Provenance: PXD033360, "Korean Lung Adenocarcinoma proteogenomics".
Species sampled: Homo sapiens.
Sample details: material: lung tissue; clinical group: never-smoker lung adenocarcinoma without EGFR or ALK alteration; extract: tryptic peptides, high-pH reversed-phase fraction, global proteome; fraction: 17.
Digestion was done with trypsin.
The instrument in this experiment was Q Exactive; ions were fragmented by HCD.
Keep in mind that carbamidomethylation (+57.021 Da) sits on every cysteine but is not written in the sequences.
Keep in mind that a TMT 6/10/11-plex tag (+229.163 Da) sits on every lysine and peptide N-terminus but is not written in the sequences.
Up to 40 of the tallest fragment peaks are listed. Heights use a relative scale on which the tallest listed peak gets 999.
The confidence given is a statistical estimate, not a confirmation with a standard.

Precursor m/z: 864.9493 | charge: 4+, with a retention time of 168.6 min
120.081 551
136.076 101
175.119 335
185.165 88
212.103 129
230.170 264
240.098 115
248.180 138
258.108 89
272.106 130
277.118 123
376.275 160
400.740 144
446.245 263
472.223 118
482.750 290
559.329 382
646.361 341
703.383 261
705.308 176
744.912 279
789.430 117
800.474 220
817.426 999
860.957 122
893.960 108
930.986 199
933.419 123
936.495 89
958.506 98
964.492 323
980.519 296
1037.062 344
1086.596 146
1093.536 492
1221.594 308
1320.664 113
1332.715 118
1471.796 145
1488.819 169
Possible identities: {"SELSGNFEQVIVGM(ox)MTPTVLYDVQELRR": "probable, 85%", "SELSGNFEQVIVGMM(ox)TPTVLYDVQELRR": "outside chance, 5%"}
Calculated mass: 3455.7632 Da
Precursor mass error: +1.4 ppm
Bond coverage: 13 of 27
Protein: Annexin A4 (ANXA4, P09525)
Location: 70-97
Taxon: Homo sapiens
Observed mass: 3455.768 Da
Residues whose order the peaks leave open: S1-E2, I11-M14, M15-T16, P17-D22, V23-R27
Marked peaks under the best match: 120.081: F immonium, 136.076: Y immonium, 175.119: y1, 230.170: cleaved tag, 240.098: internal EQ-H2O, 258.108: internal EQ, 277.118: internal FE, 400.740: y6^2, 446.245: b2, 559.329: b3, 646.361: b4, 703.383: b5, 744.912: y12^2, 789.430: a6, 800.474: y6, 817.426: b6, 860.957: y14^2, 936.495: a7, 964.492: b7, 1093.536: b8, 1221.594: b9, 1320.664: b10, 1471.796: y12-NH3, 1488.819: y12